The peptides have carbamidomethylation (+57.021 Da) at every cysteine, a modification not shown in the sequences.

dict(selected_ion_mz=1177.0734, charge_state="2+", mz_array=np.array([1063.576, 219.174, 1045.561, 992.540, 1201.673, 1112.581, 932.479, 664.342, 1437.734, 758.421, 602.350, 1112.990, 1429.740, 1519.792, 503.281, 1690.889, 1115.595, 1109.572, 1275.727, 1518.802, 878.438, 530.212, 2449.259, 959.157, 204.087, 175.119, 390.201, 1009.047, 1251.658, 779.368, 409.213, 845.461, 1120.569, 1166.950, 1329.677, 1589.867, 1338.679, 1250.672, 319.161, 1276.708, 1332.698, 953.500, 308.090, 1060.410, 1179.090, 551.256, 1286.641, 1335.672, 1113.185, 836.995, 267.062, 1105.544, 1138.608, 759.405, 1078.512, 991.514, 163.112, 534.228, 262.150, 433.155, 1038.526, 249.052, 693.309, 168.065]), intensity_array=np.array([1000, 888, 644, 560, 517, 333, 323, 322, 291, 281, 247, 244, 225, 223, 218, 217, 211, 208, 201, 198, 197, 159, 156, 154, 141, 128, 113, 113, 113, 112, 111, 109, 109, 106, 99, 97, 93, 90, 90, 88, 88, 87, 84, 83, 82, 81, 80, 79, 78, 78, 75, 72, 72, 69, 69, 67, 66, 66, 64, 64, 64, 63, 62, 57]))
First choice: ETTDTDTADQVIASFK(+27.99)VLAGDK (confidence 40%) / other (confidence 60%)
Fragment annotation:
m/z 319.161: y3 +GDK
m/z 390.201: y4 +A
m/z 503.281: y5 +L
m/z 602.350: y6 +V
m/z 992.540: y9 +SFK(+27.99)
m/z 1063.576: y10 +A
m/z 1275.727: y12 +VI
m/z 1518.802: y14 +DQ
m/z 1690.889: y16 +TA
m/z 1045.561: y10-H2O
m/z 530.212: b5-H2O
m/z 1060.410: b10-H2O
m/z 433.155: int. TDTD
m/z 1519.792: y14 iso1

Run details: Sample species: Homo sapiens. Conditions of this sample: material: kidney glomeruli (laser-microdissected, FFPE biopsy); clinical group: primary focal segmental glomerulosclerosis. Protease: trypsin. Analysis was carried out on Q Exactive.